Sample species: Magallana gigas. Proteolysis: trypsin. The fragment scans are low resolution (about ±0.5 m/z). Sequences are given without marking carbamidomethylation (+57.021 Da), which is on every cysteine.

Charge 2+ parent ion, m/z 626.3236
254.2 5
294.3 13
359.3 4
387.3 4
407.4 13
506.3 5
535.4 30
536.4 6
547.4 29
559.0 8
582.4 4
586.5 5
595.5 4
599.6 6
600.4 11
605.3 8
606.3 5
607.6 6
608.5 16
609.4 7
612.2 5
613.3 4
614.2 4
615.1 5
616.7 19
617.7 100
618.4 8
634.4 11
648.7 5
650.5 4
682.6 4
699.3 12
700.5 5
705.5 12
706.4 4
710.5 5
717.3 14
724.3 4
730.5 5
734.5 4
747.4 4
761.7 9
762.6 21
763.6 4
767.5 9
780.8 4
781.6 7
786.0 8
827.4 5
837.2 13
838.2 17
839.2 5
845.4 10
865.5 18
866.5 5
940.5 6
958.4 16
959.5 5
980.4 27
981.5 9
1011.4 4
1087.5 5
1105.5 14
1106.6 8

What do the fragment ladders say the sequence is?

The precursor has m/z 626.3236 and charge 2+, which gives a neutral mass of 1250.633 Da.

Stepping through the y ions from the C-terminus, beginning from water plus a proton (19.018):
y2 294.3: +275.3 = a mass that would fit C(+57.02) + D, or F + K/Q, or K/Q + M(+15.99)
y3 407.4: +113.1 = L/I
y4 535.4: +128.0 = K/Q
y5 634.4: +99.0 = V
y6 705.5: +71.1 = A
y7 865.5: +160.0 = C(+57.02)
y8 980.4: +114.9 = D
MH+ - last y ion: 271.2 = a mass that would fit D + R

For the b series, read from the N-terminus and start from a proton (1.007):
b(n) 387.3: +386.3 = a gap, left open
b(n) 717.3: +330.0 = a gap, left open
b(n) 845.4: +128.1 = K/Q
b(n) 958.4: +113.0 = L/I
b(n) 1105.5: +147.1 = F
Final b -> MH+ less water: 128.1 = K/Q

Sequence with mass gaps: {271.2}DCAV(K/Q)LF(K/Q). L = Leu or Ile.

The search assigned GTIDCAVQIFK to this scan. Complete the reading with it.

- GTI: calculated 271.153, observed 271.2
Calculated mass 1250.633 Da; observed 1250.633 Da.

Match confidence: very high, 99%
Labelled peaks: 254.2 -> b3-H2O+ | 294.3 -> y2+ | 359.3 -> a4+ | 387.3 -> b4+ | 407.4 -> y3+ | 535.4 -> y4+ | 536.4 -> y4+ isotope | 547.4 -> y9++ or b5+ | 600.4 -> b6-H2O+ | 617.7 -> parent-H2O++ | 634.4 -> y5+ | 699.3 -> b7-H2O+ | 700.5 -> b7-H2O+ isotope | 705.5 -> y6+ | 706.4 -> y6+ isotope | 717.3 -> b7+ | 827.4 -> b8-H2O+ | 845.4 -> b8+ | 865.5 -> y7+ | 866.5 -> y7+ isotope | 940.5 -> b9-H2O+ | 958.4 -> b9+ | 959.5 -> b9+ isotope | 980.4 -> y8+ | 981.5 -> y8+ isotope | 1087.5 -> b10-H2O+ | 1105.5 -> b10+ | 1106.6 -> b10+ isotope